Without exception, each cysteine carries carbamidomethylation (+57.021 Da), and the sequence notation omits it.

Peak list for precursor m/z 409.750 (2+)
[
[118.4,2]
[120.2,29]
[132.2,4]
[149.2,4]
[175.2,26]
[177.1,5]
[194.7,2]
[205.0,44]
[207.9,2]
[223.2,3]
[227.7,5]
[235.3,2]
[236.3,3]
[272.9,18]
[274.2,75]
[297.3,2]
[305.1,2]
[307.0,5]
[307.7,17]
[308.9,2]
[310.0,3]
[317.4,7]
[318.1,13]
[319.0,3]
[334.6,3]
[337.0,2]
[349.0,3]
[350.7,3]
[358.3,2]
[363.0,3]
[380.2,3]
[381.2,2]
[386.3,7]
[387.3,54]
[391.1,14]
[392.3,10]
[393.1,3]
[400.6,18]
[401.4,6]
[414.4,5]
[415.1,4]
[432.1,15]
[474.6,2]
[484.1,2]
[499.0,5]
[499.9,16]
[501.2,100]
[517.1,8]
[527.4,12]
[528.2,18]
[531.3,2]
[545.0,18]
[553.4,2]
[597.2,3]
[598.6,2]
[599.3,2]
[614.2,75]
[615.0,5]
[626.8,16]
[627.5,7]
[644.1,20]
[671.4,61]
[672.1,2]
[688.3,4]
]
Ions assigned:
y1 175.2
y2 274.2
y3 387.3
y4 501.2
y5 614.2
y5^2 307.7
y6 671.4
b2 205.0
b3 318.1
b4 432.1
b5 545.0
b6 644.1
y4-17 484.1
y5-17 597.2
b4-17 415.1
b5-17 528.2
a2 177.1
prec-18^2 400.6
y5 13C 615.0
Suggested sequence: FGLNIVR
How sure: 99%
Could also be: n/a
Elemental formula: C38H63N11O9
Matched intensity: 70%
Bond coverage: 6 of 6
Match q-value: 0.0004
Protein's organism: Trichococcus patagoniensis
Measured neutral mass: 817.485 Da

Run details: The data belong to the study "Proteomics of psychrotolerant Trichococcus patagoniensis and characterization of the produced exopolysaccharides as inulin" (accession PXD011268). The sample was obtained from Trichococcus patagoniensis. Recorded for this sample: strain: DSM 18806T; material: cells; treatment: growth at 30 °C; extract: French press lysate, in-gel tryptic digest; fraction: gel slice b. Enzyme used for proteolysis: trypsin. The mass spectrometer used was LTQ Orbitrap, with CID as the fragmentation method. MS2 resolution: low (0.5 m/z tolerance).